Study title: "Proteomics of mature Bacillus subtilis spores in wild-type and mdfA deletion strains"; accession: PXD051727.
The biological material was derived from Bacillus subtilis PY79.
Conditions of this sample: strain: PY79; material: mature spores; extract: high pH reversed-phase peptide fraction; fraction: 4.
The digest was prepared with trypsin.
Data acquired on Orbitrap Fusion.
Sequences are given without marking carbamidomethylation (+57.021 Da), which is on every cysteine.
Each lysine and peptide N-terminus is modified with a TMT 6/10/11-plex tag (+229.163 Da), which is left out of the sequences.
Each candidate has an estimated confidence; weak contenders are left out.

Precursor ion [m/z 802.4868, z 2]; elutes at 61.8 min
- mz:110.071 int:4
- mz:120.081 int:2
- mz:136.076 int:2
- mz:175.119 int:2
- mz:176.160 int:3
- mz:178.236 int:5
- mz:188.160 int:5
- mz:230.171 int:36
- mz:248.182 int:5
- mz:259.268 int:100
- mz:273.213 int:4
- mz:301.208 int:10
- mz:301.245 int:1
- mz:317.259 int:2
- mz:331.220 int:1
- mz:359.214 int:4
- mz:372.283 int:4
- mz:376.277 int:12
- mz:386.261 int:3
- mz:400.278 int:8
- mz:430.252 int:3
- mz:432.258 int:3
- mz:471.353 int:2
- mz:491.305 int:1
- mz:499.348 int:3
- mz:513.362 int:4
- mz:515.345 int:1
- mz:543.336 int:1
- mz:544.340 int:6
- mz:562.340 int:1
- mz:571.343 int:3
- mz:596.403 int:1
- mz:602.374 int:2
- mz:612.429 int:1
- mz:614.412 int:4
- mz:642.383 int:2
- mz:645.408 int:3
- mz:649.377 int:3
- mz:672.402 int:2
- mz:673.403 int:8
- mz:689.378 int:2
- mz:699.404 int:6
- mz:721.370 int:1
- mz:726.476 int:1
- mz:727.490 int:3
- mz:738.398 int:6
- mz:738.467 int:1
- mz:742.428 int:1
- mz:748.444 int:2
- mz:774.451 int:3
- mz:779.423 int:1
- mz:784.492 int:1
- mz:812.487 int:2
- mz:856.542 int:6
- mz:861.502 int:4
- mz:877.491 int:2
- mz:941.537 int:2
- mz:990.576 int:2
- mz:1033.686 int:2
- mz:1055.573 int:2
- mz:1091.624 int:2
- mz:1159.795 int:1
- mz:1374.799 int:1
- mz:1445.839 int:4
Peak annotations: y1 = 376.28, y3 = 562.34, y4 = 649.38, y5 = 748.44, y6 = 877.49, y7 = 990.58, y8 = 1091.62, b1 = 301.21, b2 = 400.28, b3 = 513.36, b4 = 614.41, b5 = 727.49, b6 = 856.54, b4-H2O = 596.40, a1 = 273.21, a2 = 372.28, intact tag = 230.17
Peptide: AVITLEVSGEK
Conf.: 99%
Could also be: none
Modified residues: only the fixed ones | Calculated mass: 1602.9598 Da | Explained intensity: 32% | Backbone bonds with an ion: 9 of 10 | Taxon: Bacillus subtilis | Cleavage: one end was not made by the enzyme | Stretches of unproven order: G9-E10